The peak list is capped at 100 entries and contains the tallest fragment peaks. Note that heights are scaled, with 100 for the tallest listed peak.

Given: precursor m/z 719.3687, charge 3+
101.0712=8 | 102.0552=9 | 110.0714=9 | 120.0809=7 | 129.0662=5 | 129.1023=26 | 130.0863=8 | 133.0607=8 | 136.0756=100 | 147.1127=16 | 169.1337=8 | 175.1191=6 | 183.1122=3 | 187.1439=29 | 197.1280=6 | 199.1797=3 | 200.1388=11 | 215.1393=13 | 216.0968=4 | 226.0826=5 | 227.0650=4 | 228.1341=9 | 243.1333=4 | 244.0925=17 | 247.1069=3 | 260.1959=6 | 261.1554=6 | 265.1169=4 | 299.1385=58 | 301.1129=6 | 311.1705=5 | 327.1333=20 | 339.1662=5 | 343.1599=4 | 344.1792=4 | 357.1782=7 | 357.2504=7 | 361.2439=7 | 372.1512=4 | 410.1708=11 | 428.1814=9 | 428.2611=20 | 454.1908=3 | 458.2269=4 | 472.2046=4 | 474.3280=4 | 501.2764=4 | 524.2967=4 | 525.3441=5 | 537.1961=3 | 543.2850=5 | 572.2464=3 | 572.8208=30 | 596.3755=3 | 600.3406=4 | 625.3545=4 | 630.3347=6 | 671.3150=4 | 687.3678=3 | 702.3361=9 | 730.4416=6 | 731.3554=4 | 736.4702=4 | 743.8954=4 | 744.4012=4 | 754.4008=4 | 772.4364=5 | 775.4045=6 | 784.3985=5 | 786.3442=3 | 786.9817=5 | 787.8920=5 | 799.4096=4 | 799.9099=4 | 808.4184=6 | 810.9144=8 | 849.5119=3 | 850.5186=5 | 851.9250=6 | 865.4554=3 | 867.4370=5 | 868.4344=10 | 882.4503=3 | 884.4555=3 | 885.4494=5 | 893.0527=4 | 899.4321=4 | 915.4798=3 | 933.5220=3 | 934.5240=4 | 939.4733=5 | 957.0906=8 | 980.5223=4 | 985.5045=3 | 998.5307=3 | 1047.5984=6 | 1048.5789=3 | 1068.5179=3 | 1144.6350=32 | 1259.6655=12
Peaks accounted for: 147.1127 = y1, 260.1959 = y2, 361.2439 = y3, 474.3280 = y4, 524.2967 = y9^2+, 1144.6350 = y10, 572.8208 = y10^2+, 1259.6655 = y11, 630.3347 = y11^2+, 743.8954 = y13^2+, 808.4184 = y14^2+, 915.4798 = y16^2+, 327.1333 = b2, 428.1814 = b3, 129.1023 = y1-18, 130.0863 = y1-17, 428.2611 = y7-18^2+, 799.4096 = y14-18^2+, 799.9099 = y14-17^2+, 410.1708 = b3-18, 299.1385 = a2, 187.1439 = TI-28 internal, 197.1280 = TI-18 internal, 200.1388 = NL-28 internal, 215.1393 = TI internal, 216.0968 = EN-28 internal, 226.0826 = EN-18 internal, 228.1341 = NL internal, 243.1333 = IE internal, 244.0925 = EN internal, 247.1069 = YT-18 internal, 265.1169 = YT internal, 339.1662 = IEN-18 internal, 343.1599 = NLD internal, 344.1792 = TIE internal, 357.1782 = IEN internal, 458.2269 = TIEN internal, 472.2046 = ENLD internal, 572.2464 = PSSHY internal, 671.3150 = PSSHYV internal, 102.0552 = immonium E, 110.0714 = immonium H, 136.0756 = immonium Y, 744.4012 = y13^2+ 13C
Possible sequences:
- YYTIENLDPSSHYVITLK (almost certain, 99%)
Modified residues: none; Elemental formula: C100H150N22O31; Monoisotopic mass: 2155.0837 Da; Error: +0.2 ppm; Intensity explained: 67%; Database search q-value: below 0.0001; Organism: Mus musculus; Observed mass: 2155.084 Da

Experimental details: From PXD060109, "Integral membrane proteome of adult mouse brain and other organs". Organism of origin: Mus musculus. Label-free quantitative proteomics of integral membrane fractions from brain and other organs of adult wild-type mice, used to compare the abundance of calcium transport systems (PMCA, NCX, SERCA) across tissues. There is one run per tissue. Recorded for this sample: genotype: wild type; material: forebrain; extract: integral membrane fraction (carbonate-extracted); time: adult. The peptides result from digestion with trypsin.